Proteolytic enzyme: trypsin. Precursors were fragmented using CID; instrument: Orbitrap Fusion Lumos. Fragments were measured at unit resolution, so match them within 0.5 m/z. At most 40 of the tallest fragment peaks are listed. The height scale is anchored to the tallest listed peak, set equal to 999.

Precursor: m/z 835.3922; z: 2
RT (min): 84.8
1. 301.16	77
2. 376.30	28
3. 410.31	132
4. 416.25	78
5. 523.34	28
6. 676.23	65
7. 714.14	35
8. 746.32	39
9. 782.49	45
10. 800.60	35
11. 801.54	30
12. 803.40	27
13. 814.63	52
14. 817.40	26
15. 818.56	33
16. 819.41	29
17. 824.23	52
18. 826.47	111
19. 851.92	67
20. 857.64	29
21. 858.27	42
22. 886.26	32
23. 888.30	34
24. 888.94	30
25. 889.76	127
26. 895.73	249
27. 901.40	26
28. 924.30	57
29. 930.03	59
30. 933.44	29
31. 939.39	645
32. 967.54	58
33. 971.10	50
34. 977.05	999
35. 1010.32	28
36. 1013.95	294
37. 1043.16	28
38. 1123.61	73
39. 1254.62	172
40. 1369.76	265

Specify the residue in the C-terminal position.
Residue: glutamine (Q).

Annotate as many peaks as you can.
301.16: y3 +PGQ; 416.25: y4 +D; 888.30: y8; 782.49: b5; 895.73: b6 +L; 1123.61: b8 +DL; 1254.62: b9 +M; 1369.76: b10 +D; 826.47: parent-H2O 2+

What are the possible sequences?
(+229.16)-M(+15.99)FGSNLDLMDPGQ 99%

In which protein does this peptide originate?
cAMP-dependent protein kinase type II-alpha regulatory subunit (Prkar2a, P12367), residues 389 to 401.

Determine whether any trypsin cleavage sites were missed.
None.

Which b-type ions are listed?
b5, b6, b8, b9 and b10.